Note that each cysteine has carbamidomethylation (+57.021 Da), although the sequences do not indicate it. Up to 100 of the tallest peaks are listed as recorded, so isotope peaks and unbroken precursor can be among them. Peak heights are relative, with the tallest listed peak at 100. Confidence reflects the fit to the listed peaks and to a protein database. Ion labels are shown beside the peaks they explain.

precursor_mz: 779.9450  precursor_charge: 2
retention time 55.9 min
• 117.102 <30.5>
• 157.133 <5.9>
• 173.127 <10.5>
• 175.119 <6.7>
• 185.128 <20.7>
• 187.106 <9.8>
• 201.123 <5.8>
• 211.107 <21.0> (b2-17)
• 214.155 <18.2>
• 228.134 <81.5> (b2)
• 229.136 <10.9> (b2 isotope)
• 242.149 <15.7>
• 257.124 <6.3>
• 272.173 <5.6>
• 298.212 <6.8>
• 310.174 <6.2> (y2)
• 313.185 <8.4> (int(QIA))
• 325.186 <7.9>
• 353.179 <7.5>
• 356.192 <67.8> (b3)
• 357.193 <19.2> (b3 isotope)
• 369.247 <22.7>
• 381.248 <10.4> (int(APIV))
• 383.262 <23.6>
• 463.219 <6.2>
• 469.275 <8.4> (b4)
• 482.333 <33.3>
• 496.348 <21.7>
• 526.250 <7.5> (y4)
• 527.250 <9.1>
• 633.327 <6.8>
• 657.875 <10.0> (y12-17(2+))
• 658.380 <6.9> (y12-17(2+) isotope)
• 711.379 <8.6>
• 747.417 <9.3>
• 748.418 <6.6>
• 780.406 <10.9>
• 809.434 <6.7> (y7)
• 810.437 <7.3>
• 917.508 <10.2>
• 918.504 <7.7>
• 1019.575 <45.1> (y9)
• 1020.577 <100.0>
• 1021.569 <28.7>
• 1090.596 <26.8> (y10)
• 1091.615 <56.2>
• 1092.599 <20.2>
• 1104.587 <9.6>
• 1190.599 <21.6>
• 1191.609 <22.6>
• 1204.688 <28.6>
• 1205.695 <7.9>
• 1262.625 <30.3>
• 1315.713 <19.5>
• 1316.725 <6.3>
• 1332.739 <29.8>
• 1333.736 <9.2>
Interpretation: VQQIAPIVALSEYK, probability 0.99
Modified residues: none | Cleavages seen: 7 of 13 | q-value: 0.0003 | Protein match: ABC transporter substrate-binding protein (RAM_25620, A0A9R0NZL4) | Order not fixed by the main ion series: V1-Q2, P6-I7, V8-L10, S11-E12, Y13-K14

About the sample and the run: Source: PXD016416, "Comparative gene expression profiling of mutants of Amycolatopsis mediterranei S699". This sample is of Amycolatopsis mediterranei S699 origin. The sample: material: cells. The digesting enzyme was trypsin. MS instrument: Q Exactive.